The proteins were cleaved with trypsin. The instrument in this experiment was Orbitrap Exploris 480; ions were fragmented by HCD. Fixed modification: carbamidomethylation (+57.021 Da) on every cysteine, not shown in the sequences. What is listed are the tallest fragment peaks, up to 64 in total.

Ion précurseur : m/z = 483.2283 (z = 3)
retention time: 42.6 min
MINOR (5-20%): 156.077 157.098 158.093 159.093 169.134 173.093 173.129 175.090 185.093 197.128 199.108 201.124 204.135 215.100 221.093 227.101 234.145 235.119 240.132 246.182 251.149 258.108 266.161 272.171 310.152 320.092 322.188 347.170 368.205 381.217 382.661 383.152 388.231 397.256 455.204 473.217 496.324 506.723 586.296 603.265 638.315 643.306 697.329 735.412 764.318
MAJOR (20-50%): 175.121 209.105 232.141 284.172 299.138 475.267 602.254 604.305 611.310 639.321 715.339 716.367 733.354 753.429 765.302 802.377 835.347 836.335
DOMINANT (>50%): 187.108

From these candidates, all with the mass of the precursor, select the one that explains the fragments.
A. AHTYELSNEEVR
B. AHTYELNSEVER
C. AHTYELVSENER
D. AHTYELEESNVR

D; AHTYELEESNVR. Ion matches (b and y): 8 for A, 7 for B, 7 for C and 10 for D.

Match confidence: 90%
Peaks accounted for: y1+ (175.121) | y3+ (388.231) | y4+ (475.267) | y5+ (604.305) | y6+ (733.354) | b2+ (209.105) | b3+ (310.152) | b4+ (473.217) | b5+ (602.254) | b6+ (715.339) | y1-NH3+ (158.093) | y5-H2O+ (586.296) | b4-H2O+ (455.204) | b6-H2O+ (697.329)